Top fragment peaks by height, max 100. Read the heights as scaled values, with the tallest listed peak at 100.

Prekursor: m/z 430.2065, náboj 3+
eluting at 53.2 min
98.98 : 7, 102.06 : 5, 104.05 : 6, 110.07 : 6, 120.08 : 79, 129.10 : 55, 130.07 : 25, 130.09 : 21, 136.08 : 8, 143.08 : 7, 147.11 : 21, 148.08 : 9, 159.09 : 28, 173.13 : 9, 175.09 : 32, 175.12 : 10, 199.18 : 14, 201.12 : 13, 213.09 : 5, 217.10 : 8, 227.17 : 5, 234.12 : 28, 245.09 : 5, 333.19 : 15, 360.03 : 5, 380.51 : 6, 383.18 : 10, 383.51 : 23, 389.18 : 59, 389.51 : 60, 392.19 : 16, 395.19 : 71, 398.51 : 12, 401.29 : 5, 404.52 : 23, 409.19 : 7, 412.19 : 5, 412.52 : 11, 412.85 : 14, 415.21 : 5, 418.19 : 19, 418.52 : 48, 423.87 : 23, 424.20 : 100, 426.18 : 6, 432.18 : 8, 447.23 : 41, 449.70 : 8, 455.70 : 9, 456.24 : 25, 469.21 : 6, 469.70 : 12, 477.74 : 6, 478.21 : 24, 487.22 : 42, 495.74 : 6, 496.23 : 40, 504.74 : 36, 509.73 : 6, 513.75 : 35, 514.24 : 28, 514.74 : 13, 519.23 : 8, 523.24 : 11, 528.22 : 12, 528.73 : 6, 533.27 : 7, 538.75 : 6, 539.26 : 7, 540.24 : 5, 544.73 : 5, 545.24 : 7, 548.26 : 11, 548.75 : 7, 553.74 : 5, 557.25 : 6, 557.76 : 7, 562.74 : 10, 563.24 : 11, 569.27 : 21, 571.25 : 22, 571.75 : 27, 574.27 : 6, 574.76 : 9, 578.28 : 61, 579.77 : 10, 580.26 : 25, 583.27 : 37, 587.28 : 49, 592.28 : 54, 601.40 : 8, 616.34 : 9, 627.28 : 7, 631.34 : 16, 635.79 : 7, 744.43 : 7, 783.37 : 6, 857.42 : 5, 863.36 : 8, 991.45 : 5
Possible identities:
1. AIMDNLMTHDK: probable, 85%
Formula: C53H89N15O18S2
Precursor error: +2.0 ppm
Cleavages seen: 4 of 10
Protein: Protein DOP1A (Dop1a, Q8BL99)
Protein positions: 2085-2095
Organism: Mus musculus
Neutral mass: 1287.598 Da
Assigned peaks: 104.05 (Imm-M), 110.07 (Imm-H), 129.10 (y1-H2O), 130.09 (y1-NH3), 147.11 (y1), 424.20 (precursor-H2O(3+)), 487.22 (y8(2+)), 514.24 (b9(2+)), 545.24 (b5), 563.24 (b10-NH3(2+)), 571.75 (b10(2+))

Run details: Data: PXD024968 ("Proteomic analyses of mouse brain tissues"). Source species: Mus musculus. The digesting enzyme was trypsin. MS instrument: Q Exactive HF | fragmentation: HCD.